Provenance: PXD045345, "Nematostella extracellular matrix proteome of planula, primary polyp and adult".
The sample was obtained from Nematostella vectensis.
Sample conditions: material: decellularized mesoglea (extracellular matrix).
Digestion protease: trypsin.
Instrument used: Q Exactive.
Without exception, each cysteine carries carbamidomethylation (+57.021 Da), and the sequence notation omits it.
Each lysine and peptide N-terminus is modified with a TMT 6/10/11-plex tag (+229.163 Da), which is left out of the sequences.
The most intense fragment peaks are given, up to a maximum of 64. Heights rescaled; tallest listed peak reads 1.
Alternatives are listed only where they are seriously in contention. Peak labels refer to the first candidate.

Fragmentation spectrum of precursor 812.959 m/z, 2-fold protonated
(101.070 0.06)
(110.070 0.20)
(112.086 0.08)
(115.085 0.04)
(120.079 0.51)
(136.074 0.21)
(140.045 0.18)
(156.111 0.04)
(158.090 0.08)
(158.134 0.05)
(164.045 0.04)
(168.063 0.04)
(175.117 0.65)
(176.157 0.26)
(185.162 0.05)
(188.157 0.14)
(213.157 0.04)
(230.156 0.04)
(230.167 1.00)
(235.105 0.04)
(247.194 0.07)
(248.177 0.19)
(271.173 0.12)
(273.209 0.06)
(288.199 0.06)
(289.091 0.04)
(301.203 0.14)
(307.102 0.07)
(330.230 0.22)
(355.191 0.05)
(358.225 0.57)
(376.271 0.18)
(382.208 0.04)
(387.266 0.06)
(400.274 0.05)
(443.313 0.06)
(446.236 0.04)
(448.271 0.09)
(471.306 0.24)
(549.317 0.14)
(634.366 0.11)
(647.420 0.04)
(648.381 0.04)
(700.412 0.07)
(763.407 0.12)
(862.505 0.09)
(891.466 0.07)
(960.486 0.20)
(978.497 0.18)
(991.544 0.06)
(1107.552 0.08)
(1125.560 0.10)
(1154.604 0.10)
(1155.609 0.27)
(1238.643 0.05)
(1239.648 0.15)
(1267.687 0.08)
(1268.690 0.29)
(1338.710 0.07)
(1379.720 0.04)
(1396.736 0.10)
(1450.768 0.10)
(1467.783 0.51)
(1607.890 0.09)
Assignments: 175.117 -> y1+ +R; 288.199 -> y2+ +L; 387.266 -> y3+ +V; 647.420 -> y5+ +FL; 862.505 -> y7+ +QS; 991.544 -> y8+ +E; 1154.604 -> y9+ +Y; 1267.687 -> y10+ +L; 358.225 -> b1+ +Q; 471.306 -> b2+ +L; 634.366 -> b3+ +Y; 763.407 -> b4+ +E; 891.466 -> b5+ +Q; 978.497 -> b6+ +S; 1125.560 -> b7+ +F; 1238.643 -> b8+ +L; 158.090 -> y1-NH3+; 271.173 -> y2-NH3+; 960.486 -> b6-H2O+; 1107.552 -> b7-H2O+; 330.230 -> a1+; 443.313 -> a2+; 185.162 -> int LV-CO; 213.157 -> int LV; 235.105 -> int SF; 101.070 -> imm Q; 112.086 -> imm R-NH3; 120.079 -> imm F; 136.074 -> imm Y; 230.167 -> intact tag
Best candidate: QLYEQSFLVLR
Posterior probability: 0.99
Modifications: only the fixed ones; Elemental formula: C73[13C]4H122N17[15N]O20; Theoretical neutral mass: 1623.9187 Da; Cleavages seen: 10 of 10; From protein: Uncharacterized protein (NEMVEDRAFT_v1g199564, A7RN39); Organism: Nematostella vectensis; Measured neutral mass: 1623.903 Da; Residues the ladder does not order: none